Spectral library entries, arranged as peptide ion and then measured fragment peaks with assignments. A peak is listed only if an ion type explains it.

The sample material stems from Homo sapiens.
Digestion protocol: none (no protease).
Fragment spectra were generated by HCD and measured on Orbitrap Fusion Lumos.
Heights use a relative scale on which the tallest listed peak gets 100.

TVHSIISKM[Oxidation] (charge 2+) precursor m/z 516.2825
m=866.509 i=5 <b8>
m=831.440 i=23 <y7>
m=813.432 i=2 <y7-H2O>
m=767.439 i=6 <y7-CH4SO>
m=738.417 i=5 <b7>
m=720.408 i=4 <b7-H2O>
m=694.381 i=34 <y6>
m=676.374 i=2 <y6-H2O>
m=651.383 i=9 <b6>
m=633.372 i=3 <b6-H2O>
m=630.384 i=7 <y6-CH4SO>
m=607.352 i=12 <y5>
m=538.299 i=12 <b5>
m=520.288 i=16 <b5-H2O>
m=510.306 i=2 <a5>
m=507.277 i=13 <precursor-H2O^2>
m=494.266 i=13 <y4>
m=484.283 i=14 <precursor-CH4SO^2>
m=465.760 i=3 <y8^2>
m=456.754 i=3 <y8-H2O^2>
m=451.267 i=6 <internal HSII>
m=425.214 i=10 <b4>
m=416.224 i=100 <y7^2>
m=407.219 i=26 <y7-H2O^2>
m=401.241 i=2 <internal SIIS>
m=384.224 i=14 <y7-CH4SO^2>
m=381.180 i=15 <y3>
m=338.182 i=31 <b3>
m=329.219 i=2 <internal ISK>
m=320.172 i=8 <b3-H2O>
m=294.148 i=9 <y2>
m=237.135 i=3 <internal VH>
m=225.098 i=7 <internal HS>
m=216.135 i=12 <internal SK>
m=201.124 i=8 <b2>
m=198.124 i=2 <internal SK-H2O>
m=173.129 i=23 <a2>
m=166.053 i=32 <y1>
m=110.072 i=18 <immonium H>
Match probability: 99%

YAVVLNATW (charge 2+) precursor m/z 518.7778
m=784.432 i=9 <y7-H2O>
m=731.409 i=18 <b7>
m=714.383 i=9 <b7-NH3>
m=660.371 i=9 <b6>
m=643.347 i=10 <b6-NH3>
m=586.298 i=8 <y5-H2O>
m=546.329 i=10 <b5>
m=473.213 i=10 <y4-H2O>
m=433.244 i=20 <b4>
m=405.249 i=9 <a4>
m=334.176 i=36 <b3>
m=327.202 i=9 <internal VLN>
m=306.145 i=47 <y2>
m=299.171 i=9 <internal LNA>
m=287.135 i=8 <internal NAT>
m=270.181 i=13 <internal AVV>
m=235.108 i=64 <b2>
m=207.113 i=39 <a2>
m=205.097 i=100 <y1>
m=159.092 i=30 <immonium W>
m=136.076 i=73 <immonium Y>
Match probability: 99%

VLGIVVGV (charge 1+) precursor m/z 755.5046
m=638.425 i=3 <b7>
m=610.429 i=2 <a7>
m=581.402 i=6 <b6>
m=553.408 i=4 <a6>
m=482.334 i=47 <b5>
m=454.339 i=34 <a5>
m=383.265 i=83 <b4>
m=373.245 i=5 <y4>
m=369.249 i=72 <internal GIVV>
m=355.270 i=71 <a4>
m=355.235 i=7 <y4-H2O>
m=312.228 i=6 <internal IVV>
m=284.197 i=22 <internal LGI>
m=274.176 i=8 <y3>
m=270.181 i=100 <b3>
m=256.166 i=6 <y3-H2O>
m=213.160 i=25 <b2>
m=185.165 i=13 <a2>
m=175.108 i=5 <y2>
m=157.097 i=2 <y2-H2O>
Match probability: 99%